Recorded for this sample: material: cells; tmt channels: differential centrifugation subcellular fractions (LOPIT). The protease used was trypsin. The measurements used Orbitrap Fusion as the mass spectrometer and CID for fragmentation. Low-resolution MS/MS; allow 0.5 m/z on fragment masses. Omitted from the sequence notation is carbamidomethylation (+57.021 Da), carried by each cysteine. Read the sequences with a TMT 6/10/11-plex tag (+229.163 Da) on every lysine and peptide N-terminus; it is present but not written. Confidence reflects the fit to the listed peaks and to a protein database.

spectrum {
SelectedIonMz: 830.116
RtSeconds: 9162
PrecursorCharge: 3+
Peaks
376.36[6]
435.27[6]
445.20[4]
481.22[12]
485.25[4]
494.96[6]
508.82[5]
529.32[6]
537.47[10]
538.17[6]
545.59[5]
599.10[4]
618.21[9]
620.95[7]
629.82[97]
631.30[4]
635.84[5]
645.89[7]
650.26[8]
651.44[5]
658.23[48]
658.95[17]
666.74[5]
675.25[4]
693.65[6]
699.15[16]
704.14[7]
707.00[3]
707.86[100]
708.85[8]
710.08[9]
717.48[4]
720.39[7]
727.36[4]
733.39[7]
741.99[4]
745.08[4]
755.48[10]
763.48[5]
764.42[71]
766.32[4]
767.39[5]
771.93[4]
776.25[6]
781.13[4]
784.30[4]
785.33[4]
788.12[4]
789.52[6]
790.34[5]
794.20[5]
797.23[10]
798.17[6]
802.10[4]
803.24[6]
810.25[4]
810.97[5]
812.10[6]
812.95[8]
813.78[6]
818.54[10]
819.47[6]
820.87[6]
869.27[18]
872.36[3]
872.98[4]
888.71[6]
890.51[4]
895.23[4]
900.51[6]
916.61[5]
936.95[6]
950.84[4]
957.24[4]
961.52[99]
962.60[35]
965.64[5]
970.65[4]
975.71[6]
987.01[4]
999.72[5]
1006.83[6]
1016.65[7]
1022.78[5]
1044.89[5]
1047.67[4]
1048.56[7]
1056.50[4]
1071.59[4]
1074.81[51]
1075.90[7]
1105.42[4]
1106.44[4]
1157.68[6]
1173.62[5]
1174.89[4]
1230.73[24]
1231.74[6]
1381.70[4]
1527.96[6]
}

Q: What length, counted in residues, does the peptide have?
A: A total of 22 residues.

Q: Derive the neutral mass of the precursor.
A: 2487.326 Da, obtained as 3 × (m/z − 1.00728).

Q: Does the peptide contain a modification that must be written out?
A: None.

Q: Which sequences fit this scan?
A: SPANQAAFGNAGVIPFVCAVLR
Est. probability: 0.99

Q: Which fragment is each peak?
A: 618.21 [y5] | 717.48 [y6] | 961.52 [y8] | 481.22 [y8++] | 1074.81 [y9] | 1173.62 [y10] | 1230.73 [y11] | 485.25 [b3] | 727.36 [b5] | 869.27 [b7] | 537.47 [b9++] | 629.82 [b11++] | 658.23 [b12++] | 707.86 [b13++] | 1527.96 [b14] | 764.42 [b14++] | 812.95 [b15++] | 699.15 [b13-H2O++] | 755.48 [b14-H2O++] | 962.60 [y8 isotope] | 1075.90 [y9 isotope] | 1231.74 [y11 isotope]

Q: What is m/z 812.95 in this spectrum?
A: It is b15++ at m/z 812.95: the first 15 residues (SPANQAAFGNAGVIP), charge 2+.

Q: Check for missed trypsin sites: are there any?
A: Zero.